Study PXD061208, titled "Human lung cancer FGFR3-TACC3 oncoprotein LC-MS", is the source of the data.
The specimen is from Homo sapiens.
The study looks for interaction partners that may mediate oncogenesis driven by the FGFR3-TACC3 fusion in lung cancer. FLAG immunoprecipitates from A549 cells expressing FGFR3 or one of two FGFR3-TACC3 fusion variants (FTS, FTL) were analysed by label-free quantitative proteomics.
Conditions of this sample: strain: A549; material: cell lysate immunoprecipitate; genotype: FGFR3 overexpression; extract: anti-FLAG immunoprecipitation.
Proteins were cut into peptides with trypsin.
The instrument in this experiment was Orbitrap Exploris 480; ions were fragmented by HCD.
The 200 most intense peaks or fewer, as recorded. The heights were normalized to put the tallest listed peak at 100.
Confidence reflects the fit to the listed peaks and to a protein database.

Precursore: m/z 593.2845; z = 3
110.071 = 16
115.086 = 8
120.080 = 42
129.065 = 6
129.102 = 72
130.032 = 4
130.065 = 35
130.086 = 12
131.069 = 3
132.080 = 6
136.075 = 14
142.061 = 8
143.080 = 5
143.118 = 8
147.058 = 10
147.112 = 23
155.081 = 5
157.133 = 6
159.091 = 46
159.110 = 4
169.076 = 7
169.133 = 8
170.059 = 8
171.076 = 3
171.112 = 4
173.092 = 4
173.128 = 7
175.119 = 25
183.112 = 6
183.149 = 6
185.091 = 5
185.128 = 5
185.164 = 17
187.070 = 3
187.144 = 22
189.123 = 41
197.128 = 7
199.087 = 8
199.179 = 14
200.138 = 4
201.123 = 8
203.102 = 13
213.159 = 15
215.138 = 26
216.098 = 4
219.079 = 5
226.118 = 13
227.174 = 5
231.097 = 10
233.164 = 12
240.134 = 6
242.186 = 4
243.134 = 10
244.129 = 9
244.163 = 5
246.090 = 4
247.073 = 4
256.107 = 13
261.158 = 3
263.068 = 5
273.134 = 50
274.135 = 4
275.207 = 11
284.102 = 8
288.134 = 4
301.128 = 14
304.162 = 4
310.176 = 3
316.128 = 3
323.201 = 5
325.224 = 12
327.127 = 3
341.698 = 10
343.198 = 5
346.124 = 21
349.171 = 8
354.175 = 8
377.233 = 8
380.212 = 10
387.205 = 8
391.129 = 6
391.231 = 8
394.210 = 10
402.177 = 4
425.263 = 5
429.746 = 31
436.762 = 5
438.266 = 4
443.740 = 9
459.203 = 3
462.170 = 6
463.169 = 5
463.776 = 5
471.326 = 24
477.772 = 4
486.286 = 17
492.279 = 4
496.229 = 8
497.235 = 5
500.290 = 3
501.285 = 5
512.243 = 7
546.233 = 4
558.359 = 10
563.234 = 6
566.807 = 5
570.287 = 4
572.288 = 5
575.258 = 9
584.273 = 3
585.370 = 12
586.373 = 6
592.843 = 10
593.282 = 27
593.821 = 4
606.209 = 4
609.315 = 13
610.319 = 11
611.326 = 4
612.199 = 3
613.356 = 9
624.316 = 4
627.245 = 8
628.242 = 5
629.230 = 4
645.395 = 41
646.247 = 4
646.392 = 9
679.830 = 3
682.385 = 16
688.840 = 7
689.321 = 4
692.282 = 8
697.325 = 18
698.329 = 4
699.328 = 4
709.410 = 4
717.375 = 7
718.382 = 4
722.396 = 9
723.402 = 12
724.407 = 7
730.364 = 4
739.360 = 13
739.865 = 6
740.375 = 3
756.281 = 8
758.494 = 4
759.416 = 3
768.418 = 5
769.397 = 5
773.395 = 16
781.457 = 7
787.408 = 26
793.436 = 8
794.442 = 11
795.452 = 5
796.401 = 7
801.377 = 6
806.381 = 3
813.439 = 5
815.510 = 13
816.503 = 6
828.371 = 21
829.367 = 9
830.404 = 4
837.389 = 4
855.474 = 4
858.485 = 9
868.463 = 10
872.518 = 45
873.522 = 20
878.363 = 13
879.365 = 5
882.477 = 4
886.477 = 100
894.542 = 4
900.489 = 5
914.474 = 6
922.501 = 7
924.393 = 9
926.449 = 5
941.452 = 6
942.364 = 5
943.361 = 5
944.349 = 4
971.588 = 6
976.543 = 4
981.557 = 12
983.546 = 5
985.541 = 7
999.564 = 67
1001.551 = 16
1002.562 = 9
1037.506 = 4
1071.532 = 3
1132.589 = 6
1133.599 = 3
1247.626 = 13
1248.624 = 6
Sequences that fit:
  NWTEDMEGGISSPVKK, secure, 99%
Mods: none | Calculated mass: 1776.8352 Da | Bond coverage: 11 of 15 | From protein: Nuclear factor 1 C-type (NFIC, P08651) | Location: 312-327 | Species: Homo sapiens
Assigned peaks:
y1-H2O 129.102
y1-NH3 130.086
y1 147.112
imm W 159.091
a2 273.134
a2 13C 274.135
y2 275.207
b2-NH3 284.102
b2 301.128
y6^2 323.201
internal PVK 325.224
internal TED 346.124
b3 402.177
y9^2 436.762
y4 471.326
y10-H2O^2 492.279
y10^2 501.285
y5 558.359
y11^2 566.807
p^3 593.282
y12^2 624.316
y6 645.395
b5 646.247
y13-H2O^2 679.830
y13^2 688.840
y14-H2O^2 730.364
y14^2 739.360
y14^2 13C 739.865
y9 872.518
y9 13C 873.522
y10-H2O 983.546
y10 1001.551
y10 13C 1002.562
y11 1132.589
y11 13C 1133.599
y12 1247.626
y12 13C 1248.624